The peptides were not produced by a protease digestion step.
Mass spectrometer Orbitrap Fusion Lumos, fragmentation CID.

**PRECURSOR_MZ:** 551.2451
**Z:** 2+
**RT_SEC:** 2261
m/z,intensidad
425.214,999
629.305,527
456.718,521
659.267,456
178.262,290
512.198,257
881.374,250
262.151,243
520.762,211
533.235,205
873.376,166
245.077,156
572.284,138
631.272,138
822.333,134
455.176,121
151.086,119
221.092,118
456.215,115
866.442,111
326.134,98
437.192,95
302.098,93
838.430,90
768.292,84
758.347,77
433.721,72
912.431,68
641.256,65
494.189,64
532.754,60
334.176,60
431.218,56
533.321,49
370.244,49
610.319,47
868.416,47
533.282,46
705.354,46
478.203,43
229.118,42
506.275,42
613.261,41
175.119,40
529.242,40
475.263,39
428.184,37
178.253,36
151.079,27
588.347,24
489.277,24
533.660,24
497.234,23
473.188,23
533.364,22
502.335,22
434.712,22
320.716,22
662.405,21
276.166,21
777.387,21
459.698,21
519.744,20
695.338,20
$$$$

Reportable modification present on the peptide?
The answer is no.

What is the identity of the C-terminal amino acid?
That is arginine (R).

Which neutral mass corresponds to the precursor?
The expression (m/z − 1.00728) × 2 evaluates to 1100.476 Da.

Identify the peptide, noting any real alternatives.
EVDEGFYSR (very high, 99%)

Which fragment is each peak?
425.214 [y3] | 629.305 [y5] | 659.267 [b6-H2O] | 512.198 [b5-H2O] | 262.151 [y2] | 873.376 [y7] | 245.077 [int. DE] | 572.284 [y4] | 822.333 [b7-H2O] | 455.176 [b4-H2O] | 326.134 [b3-H2O] | 437.192 [y7²⁺] | 302.098 [int. DEG] | 758.347 [y6] | 229.118 [b2] | 175.119 [y1] | 428.184 [y7-H2O²⁺] | 473.188 [b4]

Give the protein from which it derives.
Hyccin (HYCC1, Q9BYI3), residues 346 to 354.

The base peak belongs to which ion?
That peak, m/z 425.214, is y3: the last 3 residues (YSR), charge 1+.

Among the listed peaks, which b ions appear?
b2 and b4.

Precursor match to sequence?
We calculate m/z 551.2460, so the error is -1.6 ppm.